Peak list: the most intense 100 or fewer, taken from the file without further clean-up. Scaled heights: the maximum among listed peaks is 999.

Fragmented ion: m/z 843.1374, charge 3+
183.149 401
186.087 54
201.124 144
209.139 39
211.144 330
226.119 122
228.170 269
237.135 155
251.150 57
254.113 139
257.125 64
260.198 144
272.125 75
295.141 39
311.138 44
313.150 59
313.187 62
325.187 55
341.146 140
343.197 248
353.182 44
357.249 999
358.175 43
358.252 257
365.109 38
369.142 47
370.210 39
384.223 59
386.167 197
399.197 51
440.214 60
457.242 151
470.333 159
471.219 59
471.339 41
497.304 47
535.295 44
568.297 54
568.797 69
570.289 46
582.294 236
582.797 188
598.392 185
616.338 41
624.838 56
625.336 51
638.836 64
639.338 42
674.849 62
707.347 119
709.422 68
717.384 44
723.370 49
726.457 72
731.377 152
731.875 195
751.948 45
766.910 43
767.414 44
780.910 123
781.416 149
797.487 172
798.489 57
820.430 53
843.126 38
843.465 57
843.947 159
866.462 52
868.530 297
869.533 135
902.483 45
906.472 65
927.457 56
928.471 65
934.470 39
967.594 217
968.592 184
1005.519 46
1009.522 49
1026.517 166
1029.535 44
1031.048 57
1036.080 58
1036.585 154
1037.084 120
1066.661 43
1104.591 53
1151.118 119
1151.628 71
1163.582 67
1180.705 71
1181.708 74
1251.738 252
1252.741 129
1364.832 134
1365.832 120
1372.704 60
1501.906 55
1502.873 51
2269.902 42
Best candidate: VKDNPTSGQVHLANVVAAQGALPIK
Confidence: secure, 99%
Runners-up: none found
Modified residues: none
Chemical formula: C111H187N33O34
Theoretical neutral mass: 2526.3918 Da
Precursor error: -0.6 ppm
Intensity explained: 67%
Neutral mass: 2526.390 Da
Labelled peaks:
* 260.198 = y2
* 357.249 = y3
* 470.333 = y4
* 598.392 = y6
* 726.457 = y7
* 797.487 = y8
* 868.530 = y9
* 967.594 = y10
* 1066.661 = y11
* 1180.705 = y12
* 1251.738 = y13
* 1364.832 = y14
* 1501.906 = y15
* 1036.080 = y21²⁺
* 767.414 = y23³⁺
* 228.170 = b2
* 343.197 = b3
* 457.242 = b4
* 927.457 = b9
* 1026.517 = b10
* 1163.582 = b11
* 582.294 = b11²⁺
* 638.836 = b12²⁺
* 731.377 = b14²⁺
* 780.910 = b15²⁺
* 1029.535 = b21²⁺
* 709.422 = y7-NH3
* 211.144 = b2-NH3
* 325.187 = b3-H2O
* 440.214 = b4-NH3
* 186.087 = internal GQ
* 209.139 = internal VH-CO
* 237.135 = internal VH
* 251.150 = internal HL
* 257.125 = internal AQG
* 295.141 = internal NPT-H2O
* 313.150 = internal NPT
* 313.187 = internal NVV
* 358.175 = internal KDN
* 370.210 = internal VAAQ
* 384.223 = internal ANVV
* 471.219 = internal PTSGQ
* 570.289 = internal PTSGQV
* 358.252 = y3 M+1
* 471.339 = y4 M+1
* 582.797 = b11²⁺ M+1
* 639.338 = b12²⁺ M+1
* 731.875 = b14²⁺ M+1
* 781.416 = b15²⁺ M+1
* 798.489 = y8 M+1
* 869.533 = y9 M+1
* 968.592 = y10 M+1
* 1181.708 = y12 M+1
* 1252.741 = y13 M+1
* 1365.832 = y14 M+1

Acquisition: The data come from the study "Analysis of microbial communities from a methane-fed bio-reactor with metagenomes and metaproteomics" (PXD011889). Microbial communities from a methane-fed bioreactor using selenate as the electron acceptor were studied to link community members to methane oxidation and selenate reduction. Metagenomes from biological replicates served as the protein database for metaproteomic detection of expressed proteins. The sample: organism: bioreactor microbial community (Methylocystis, Pseudoxanthomonas, Meiothermus); treatment: methane with selenate as electron acceptor. Peptides were produced with trypsin as the protease. MS/MS on Q Exactive Plus, fragmentation by HCD.